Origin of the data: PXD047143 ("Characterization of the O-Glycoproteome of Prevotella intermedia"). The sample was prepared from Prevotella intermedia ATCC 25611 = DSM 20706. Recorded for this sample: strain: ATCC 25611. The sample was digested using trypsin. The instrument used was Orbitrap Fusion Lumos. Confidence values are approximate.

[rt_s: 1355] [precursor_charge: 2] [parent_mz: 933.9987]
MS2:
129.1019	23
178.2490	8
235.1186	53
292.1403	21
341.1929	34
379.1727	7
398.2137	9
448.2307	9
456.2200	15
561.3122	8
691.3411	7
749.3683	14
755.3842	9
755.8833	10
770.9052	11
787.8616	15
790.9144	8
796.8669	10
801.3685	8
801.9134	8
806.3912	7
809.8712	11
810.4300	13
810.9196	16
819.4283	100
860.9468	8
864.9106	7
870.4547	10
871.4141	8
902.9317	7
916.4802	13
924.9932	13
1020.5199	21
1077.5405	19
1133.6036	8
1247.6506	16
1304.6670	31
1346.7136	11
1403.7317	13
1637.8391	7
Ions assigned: y3+ +HGK 341.1929; y4+ +D 456.2200; y7+ +GHV 749.3683; y10+ +GTI 1020.5199; y11+ +I 1133.6036; y12+ +N 1247.6506; y13+ +V 1346.7136; y14++ +H[Carbamidomethyl] 770.9052; y15+ +P 1637.8391; y15++ 819.4283; b16++ 860.9468; y1-H2O+ 129.1019; y15-H2O++ 810.4300; y15-NH3++ 810.9196; precursor-H2O++ 924.9932; internal PH[Carbamidomethyl] 292.1403
Possible identities: {"TKPH[Carbamidomethyl]VNIGTIGHVDHGK": "40%", "TKPHVNIGTIGH[Carbamidomethyl]VDHGK": "30%", "anything else": "30%"}